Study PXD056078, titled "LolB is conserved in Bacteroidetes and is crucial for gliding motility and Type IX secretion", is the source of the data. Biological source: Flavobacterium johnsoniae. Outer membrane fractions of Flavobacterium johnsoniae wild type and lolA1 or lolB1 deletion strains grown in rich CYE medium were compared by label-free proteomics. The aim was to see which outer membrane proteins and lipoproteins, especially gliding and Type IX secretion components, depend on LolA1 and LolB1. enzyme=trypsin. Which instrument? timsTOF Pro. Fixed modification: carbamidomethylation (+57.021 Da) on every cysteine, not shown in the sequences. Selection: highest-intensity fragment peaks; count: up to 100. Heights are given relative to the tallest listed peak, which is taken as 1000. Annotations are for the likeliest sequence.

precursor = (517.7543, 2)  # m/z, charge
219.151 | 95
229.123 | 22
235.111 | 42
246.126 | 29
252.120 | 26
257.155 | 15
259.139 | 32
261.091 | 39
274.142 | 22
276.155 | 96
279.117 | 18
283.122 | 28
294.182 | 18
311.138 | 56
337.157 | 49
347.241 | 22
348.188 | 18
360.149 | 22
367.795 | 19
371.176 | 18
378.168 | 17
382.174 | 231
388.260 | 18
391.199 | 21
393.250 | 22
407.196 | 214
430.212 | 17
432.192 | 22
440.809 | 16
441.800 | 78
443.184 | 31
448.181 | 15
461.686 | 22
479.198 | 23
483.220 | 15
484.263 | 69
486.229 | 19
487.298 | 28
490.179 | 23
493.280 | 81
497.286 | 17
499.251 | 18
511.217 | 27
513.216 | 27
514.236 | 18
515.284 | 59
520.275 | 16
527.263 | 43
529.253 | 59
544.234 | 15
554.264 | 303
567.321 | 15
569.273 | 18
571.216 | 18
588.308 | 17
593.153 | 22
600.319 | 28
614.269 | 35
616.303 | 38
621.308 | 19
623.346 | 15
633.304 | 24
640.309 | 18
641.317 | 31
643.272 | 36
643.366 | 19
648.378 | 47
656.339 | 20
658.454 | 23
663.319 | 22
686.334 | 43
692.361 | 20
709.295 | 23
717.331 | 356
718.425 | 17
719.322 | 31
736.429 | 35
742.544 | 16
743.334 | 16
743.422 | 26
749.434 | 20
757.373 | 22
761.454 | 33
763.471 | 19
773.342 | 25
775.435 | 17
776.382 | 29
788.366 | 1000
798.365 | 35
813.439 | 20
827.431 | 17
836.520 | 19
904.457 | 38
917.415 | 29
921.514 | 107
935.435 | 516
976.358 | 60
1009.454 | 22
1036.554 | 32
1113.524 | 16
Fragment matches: y2 +EK (276.155), y3 +M (407.196), y4 +F (554.264), y5 +Y (717.331), y6 +A (788.366), y7 +F (935.435), y7-H2O (917.415), a2 (219.151), int ME (261.091), int FM (279.117), int YF (311.138), int FAY (382.174), int AYFM (513.216)
Leading candidate: VFAYFMEK
Confidence: 0.99
Also possible: none
Chemical formula: C51H71N9O12S
Theoretical neutral mass: 1033.4943 Da
Error: -0.2 ppm
Matched intensity: 55%
Backbone bonds with an ion: 6 of 7
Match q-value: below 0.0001
Precursor neutral mass: 1033.494 Da
Order taken from the database: E7-K8